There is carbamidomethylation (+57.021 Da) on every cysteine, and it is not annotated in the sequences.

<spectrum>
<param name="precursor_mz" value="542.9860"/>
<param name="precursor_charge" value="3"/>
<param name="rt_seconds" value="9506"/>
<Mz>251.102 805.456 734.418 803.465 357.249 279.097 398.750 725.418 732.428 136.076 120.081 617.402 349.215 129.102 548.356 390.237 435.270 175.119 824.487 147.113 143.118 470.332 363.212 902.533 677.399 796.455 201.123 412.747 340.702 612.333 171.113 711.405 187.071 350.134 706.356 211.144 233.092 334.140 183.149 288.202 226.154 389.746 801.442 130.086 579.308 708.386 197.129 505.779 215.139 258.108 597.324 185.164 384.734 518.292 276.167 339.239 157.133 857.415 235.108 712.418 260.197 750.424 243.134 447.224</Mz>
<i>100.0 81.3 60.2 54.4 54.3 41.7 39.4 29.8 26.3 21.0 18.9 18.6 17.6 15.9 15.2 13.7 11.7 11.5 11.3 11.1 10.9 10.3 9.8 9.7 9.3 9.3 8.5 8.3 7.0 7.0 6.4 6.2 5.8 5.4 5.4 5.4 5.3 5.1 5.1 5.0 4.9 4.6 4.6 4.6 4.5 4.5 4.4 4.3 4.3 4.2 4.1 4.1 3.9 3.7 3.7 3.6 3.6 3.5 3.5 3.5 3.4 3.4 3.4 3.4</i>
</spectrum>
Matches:
#1 KPKEELVADFLPLK [99%]
PTMs: none; Chemical formula: C77H127N17O21; Calculated monoisotopic mass: 1625.9392 Da; Precursor mass error: -1.9 ppm; Residues whose order the peaks leave open: K1-P2, K3-E5
Fragment matches: y1+ = 147.113 | y2+ = 260.197 | y3+ = 357.249 | y4+ = 470.332 | y5+ = 617.402 | y6+ = 732.428 | y7+ = 803.465 | y8+ = 902.533 | b2+ = 226.154 | b5+ = 612.333 | b6+ = 725.418 | b6++ = 363.212 | b7+ = 824.487 | b7++ = 412.747 | b9++ = 505.779 | b10++ = 579.308 | y1-H2O+ = 129.102 | y1-NH3+ = 130.086 | y3-H2O+ = 339.239 | b6-NH3+ = 708.386 | int(ADF) = 334.140 | int(ADFL) = 447.224 | int(PKEEL) = 597.324 | immonium F = 120.081

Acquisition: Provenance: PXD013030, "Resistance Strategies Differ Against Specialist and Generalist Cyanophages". Sample details: organism: Synechococcus; treatment: cyanophage infection. Cleaved with trypsin. Mass spectrometer: Q Exactive. Fragmentation method: HCD.